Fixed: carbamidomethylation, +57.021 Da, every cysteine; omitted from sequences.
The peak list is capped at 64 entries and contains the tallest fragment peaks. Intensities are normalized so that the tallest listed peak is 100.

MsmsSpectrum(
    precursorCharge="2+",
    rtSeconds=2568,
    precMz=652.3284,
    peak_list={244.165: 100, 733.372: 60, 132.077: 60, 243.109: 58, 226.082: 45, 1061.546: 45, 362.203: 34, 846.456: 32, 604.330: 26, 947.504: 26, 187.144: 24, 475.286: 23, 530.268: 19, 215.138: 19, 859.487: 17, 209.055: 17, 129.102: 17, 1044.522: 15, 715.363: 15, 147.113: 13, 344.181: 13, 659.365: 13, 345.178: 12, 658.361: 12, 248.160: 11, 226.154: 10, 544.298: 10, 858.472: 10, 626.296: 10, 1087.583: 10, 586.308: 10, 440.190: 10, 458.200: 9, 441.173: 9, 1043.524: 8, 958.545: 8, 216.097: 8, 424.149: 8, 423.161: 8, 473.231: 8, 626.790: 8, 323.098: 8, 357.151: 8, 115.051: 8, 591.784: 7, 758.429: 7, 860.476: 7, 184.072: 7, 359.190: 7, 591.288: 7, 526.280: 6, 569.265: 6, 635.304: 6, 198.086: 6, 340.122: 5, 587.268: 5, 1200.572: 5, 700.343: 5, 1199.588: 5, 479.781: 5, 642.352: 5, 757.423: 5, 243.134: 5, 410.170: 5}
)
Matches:
* NQNTIEEINTK - 99%
Molecular formula: C53H90N16O22 | Mass error: +0.5 ppm | Intensity explained: 49% | Cleavages seen: 9 of 10 | Taxon: Bacillus atrophaeus | Neutral mass: 1302.642 Da | Residues whose order the peaks leave open: N1-Q2
Explained peaks: 129.102 -> y1-H2O, 147.113 -> y1, 198.086 -> NT-H2O internal, 216.097 -> NT internal, 226.082 -> b2-NH3, 243.109 -> b2, 243.134 -> IE internal, 248.160 -> y2, 340.122 -> b3-NH3, 345.178 -> y3-NH3, 357.151 -> b3, 362.203 -> y3, 440.190 -> b4-H2O, 441.173 -> b4-NH3, 458.200 -> b4, 475.286 -> y4, 604.330 -> y5, 715.363 -> y6-H2O, 733.372 -> y6, 846.456 -> y7, 947.504 -> y8, 1044.522 -> y9-NH3, 1061.546 -> y9
Probable second peptide in the scan: TLEVTVKGPGSGR [z=2] - 215.138 -> b2, 344.181 -> b3, 530.268 -> y6, 544.298 -> b5, 658.361 -> y7

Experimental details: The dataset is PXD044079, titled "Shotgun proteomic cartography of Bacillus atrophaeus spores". Sample organism: Bacillus atrophaeus ATCC 9372. The digesting enzyme was trypsin. Which instrument? Q Exactive HF.